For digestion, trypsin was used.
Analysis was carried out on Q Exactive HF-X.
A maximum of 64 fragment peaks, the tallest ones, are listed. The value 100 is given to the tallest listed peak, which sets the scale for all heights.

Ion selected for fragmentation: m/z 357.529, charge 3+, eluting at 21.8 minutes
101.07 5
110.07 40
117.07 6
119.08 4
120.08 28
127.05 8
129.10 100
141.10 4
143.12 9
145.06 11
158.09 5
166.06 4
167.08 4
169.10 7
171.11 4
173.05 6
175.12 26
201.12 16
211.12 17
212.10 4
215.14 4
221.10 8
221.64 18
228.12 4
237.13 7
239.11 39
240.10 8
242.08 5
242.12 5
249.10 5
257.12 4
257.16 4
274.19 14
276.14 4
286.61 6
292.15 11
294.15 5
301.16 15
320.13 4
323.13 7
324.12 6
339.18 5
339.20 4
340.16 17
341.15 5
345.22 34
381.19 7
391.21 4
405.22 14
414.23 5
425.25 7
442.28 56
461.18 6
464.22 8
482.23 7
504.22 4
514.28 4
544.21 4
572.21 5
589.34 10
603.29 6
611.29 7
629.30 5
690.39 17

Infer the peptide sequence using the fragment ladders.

The precursor is at m/z 357.529, its charge is 3+, and its neutral mass is 1069.565 Da.

The y series is read from the C-terminus and starts from water plus a proton (19.018):
y1 175.12: +156.10 = R
y2 274.19: +99.07 = V
y3 345.22: +71.03 = A
y4 442.28: +97.06 = P
y5 589.34: +147.06 = F
y6 690.39: +101.05 = T
What is left from the last y ion to MH+: 380.18 = residues not identified by this step

Beginning at a proton (1.007), read the b ions from the N-terminus:
b2 145.06: +144.05 = possibly G + S
b4 381.19: +236.13 = possibly H + V
b5 482.23: +101.04 = T
b6 629.30: +147.07 = F

From these steps alone: <gap 144.05><gap 236.13>TFPAVR.

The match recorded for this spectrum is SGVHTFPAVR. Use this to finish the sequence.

The gap of 144.05 is SG, calculated 144.053.
The gap of 236.13 is VH, calculated 236.127.
The whole peptide comes to 1069.567 Da, against 1069.565 measured.

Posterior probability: 99%
Ion assignments: immonium H = 110.07; a2 = 117.07; immonium F = 120.08; b2-H2O = 127.05; internal-PA-CO = 141.10; internal-AV-CO = 143.12; b2 = 145.06; y1-NH3 = 158.09; internal-PA = 169.10; internal-AV = 171.11; y1 = 175.12; internal-HT-CO = 211.12; internal-HT-H2O = 221.10; y4²⁺ = 221.64; internal-VH = 237.13; internal-HT = 239.11; y2-NH3 = 257.16; y2 = 274.19; internal-GVH = 294.15; y3 = 345.22; b4 = 381.19; y7-H2O²⁺ = 405.22; y7²⁺ = 414.23; y4-NH3 = 425.25; y4 = 442.28; b5-H2O = 464.22; b5 = 482.23; y5 = 589.34; b6-H2O = 611.29; b6 = 629.30; y6 = 690.39